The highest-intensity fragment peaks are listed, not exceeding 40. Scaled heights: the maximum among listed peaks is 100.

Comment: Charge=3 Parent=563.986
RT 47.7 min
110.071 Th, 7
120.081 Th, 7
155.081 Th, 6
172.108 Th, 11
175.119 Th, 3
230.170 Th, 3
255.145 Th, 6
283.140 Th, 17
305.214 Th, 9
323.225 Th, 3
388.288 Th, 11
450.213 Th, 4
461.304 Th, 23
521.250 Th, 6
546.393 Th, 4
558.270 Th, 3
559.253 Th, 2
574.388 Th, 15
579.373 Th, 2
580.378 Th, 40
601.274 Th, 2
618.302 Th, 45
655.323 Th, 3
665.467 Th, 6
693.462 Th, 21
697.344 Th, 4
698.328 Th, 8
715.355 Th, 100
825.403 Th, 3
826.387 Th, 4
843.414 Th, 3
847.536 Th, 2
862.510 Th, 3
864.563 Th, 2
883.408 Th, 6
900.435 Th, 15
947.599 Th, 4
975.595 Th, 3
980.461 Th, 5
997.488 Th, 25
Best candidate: FK[TMTpro]LPGQPPASMGR (prob. 0.99)
Elemental formula: C70[13C]7H125N19[15N]2O19S | Calculated monoisotopic mass: 1688.9357 Da | Share of listed intensity explained: 79% | Protein match: Rab GDP dissociation inhibitor beta (Gdi2, P50399) | Position in protein: 56-68 | Order not shown by the fragments: F1-K2, S10-G12
Peak labels: imm F = 120.081, PG internal = 155.081, y1 = 175.119, PGQ internal = 283.140, whole tag = 305.214, y4 = 450.213, y5 = 521.250, K[TMTpro]L internal = 546.393, b2 = 580.378, y6-NH3 = 601.274, y6 = 618.302, a3 = 665.467, b3 = 693.462, y7-H2O = 697.344, y7-NH3 = 698.328, y7 = 715.355, y8-H2O = 825.403, y8-NH3 = 826.387, y8 = 843.414, b5 = 847.536, y9-NH3 = 883.408, y9 = 900.435, a6 = 947.599, b6 = 975.595, y10-NH3 = 980.461, y10 = 997.488

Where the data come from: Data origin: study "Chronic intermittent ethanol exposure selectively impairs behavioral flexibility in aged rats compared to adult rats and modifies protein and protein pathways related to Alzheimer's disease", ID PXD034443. This sample is of Rattus norvegicus origin. Recorded for this sample: material: hippocampus; time: young adult (8 weeks old at start); tmt mix: ethanol gavage and water gavage rats; fraction: 13. The peptides result from digestion with trypsin. What were the spectra measured on? Q Exactive HF.